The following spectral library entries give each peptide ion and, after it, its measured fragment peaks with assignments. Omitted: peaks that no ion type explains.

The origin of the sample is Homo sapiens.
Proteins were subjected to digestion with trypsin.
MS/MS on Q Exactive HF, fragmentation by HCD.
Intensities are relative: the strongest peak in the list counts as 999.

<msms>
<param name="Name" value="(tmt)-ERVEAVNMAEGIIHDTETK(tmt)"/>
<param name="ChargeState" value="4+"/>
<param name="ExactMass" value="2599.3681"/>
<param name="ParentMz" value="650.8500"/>
<mass_to_charge>110.072 201.087 230.170 251.150 253.093 258.109 258.161 366.177 372.216 376.276 407.734 457.268 471.248 477.323 480.253 498.288 505.776 514.290 579.811 588.355 597.355 606.366 615.329 679.850 689.402 699.851 707.413 708.361 726.398 743.426 764.903 797.435 804.430 814.462 821.440 822.440 885.535 896.503 913.532 959.500 1010.547 1027.573 1130.617 1158.613 1229.654 1358.695 1387.722 1415.715</mass_to_charge>
<h>999 33 263 72 310 62 34 54 105 235 43 56 38 313 115 35 33 545 438 49 42 161 454 397 55 60 476 965 79 54 93 78 92 36 38 429 38 37 53 152 46 149 33 38 36 37 32 210</h>
<label>"immonium H" "int. EA" "whole tag" "int. IH" "int. HD" "int. AEG" "b2²⁺" "int. IHD" "b4²⁺" "y1" "b5²⁺" "b6²⁺" "y6-H2O²⁺" "y2" "y6²⁺" "b2-NH3" "b7-NH3²⁺" "b7²⁺" "b8²⁺" "y3-H2O" "b3-NH3" "y3" "b9²⁺" "b10²⁺" "y4-H2O" "b11-NH3²⁺" "y4" "b11²⁺" "b4-NH3" "b4" "b12²⁺" "b5-NH3" "y5-H2O" "b5" "b13²⁺" "y5" "a6" "b6-NH3" "b6" "y6" "b7-NH3" "b7" "a8" "b8" "b9" "b10" "a11" "b11"</label>
</msms>
Posterior probability: 95%
Could also be: (tmt)-REVEAVNMAEGIIHDTETK(tmt) [5%]

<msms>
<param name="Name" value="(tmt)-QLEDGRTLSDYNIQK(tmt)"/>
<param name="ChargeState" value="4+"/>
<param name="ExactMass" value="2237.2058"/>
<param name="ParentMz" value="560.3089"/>
<mass_to_charge>136.076 173.056 230.170 330.233 358.228 376.275 464.756 471.313 486.324 487.308 504.334 600.356 615.338 617.418 663.845 672.851 715.382 754.383 811.405 911.479</mass_to_charge>
<h>674 62 763 53 172 999 63 92 95 307 528 88 43 105 58 958 319 70 141 60</h>
<label>"immonium Y" "int. DG" "whole tag" "a1" "b1" "y1" "b6²⁺" "b2" "y2-H2O" "y2-NH3" "y2" "b3" "b9²⁺" "y3" "b10-H2O²⁺" "b10²⁺" "b4" "b11²⁺" "b12²⁺" "b6-NH3"</label>
</msms>
Posterior probability: 99%

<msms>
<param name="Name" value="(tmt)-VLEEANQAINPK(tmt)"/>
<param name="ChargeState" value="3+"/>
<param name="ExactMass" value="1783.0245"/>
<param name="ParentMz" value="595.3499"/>
<mass_to_charge>186.087 230.170 237.168 243.109 301.244 329.238 376.276 442.323 473.329 543.371 569.362 570.343 571.366 587.372 598.340 672.413 682.397 700.408 700.455 743.450 753.435 771.445 771.490 857.494 885.488 1013.547 1084.584</mass_to_charge>
<h>101 613 103 77 93 224 652 293 999 39 45 52 437 217 74 127 82 879 78 52 76 503 34 61 256 118 41</h>
<label>"int. AN" "whole tag" "y2²⁺" "int. NQ" "a1" "b1" "y1" "b2" "y2" "a3" "y3-H2O" "y3-NH3" "b3" "y3" "y9-H2O²⁺" "a4" "b4-H2O" "b4" "y4" "a5" "b5-H2O" "b5" "y5" "a6" "b6" "b7" "b8"</label>
</msms>
Posterior probability: 99%

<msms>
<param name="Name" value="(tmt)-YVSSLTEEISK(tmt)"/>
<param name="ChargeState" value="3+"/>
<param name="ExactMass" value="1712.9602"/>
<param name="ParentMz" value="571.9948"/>
<mass_to_charge>136.076 230.170 365.239 376.276 393.233 463.308 492.302 561.323 576.392 579.334 638.372 648.355 666.366 687.423 705.433 761.438 779.450 862.488 880.498 1009.541</mass_to_charge>
<h>176 999 63 387 176 892 171 63 254 176 72 223 413 65 129 76 150 126 72 53</h>
<label>"immonium Y" "whole tag" "a1" "y1" "b1" "y2" "b2" "b3-H2O" "y3" "b3" "a4" "b4-H2O" "b4" "y4-H2O" "y4" "b5-H2O" "b5" "b6-H2O" "b6" "b7"</label>
</msms>
Posterior probability: 99%

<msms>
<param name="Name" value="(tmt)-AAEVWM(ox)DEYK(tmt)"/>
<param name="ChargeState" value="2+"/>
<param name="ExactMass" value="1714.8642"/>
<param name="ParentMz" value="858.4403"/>
<mass_to_charge>136.076 159.092 201.087 230.170 273.212 301.207 344.249 372.244 376.275 473.292 501.287 539.339 572.361 600.356 650.371 668.382 758.440 783.409 786.435 826.440 866.446 869.472 984.499 1052.525 1113.543 1151.596 1276.608 1280.635 1351.671</mass_to_charge>
<h>44 58 32 999 216 315 79 247 264 214 944 215 179 498 58 313 238 125 145 308 186 56 179 191 82 61 26 37 64</h>
<label>"immonium Y" "immonium W" "int. AE" "whole tag" "a1" "b1" "a2" "b2" "y1" "a3" "b3" "y2" "a4" "b4" "y3-H2O" "y3" "a5" "y4" "b5" "precursor-CH4SO²⁺" "y5-CH4SO" "b6-CH4SO" "b7-CH4SO" "y6-CH4SO" "b8-CH4SO" "y7-CH4SO" "b9-CH4SO" "y8-CH4SO" "y9-CH4SO"</label>
</msms>
Posterior probability: 99%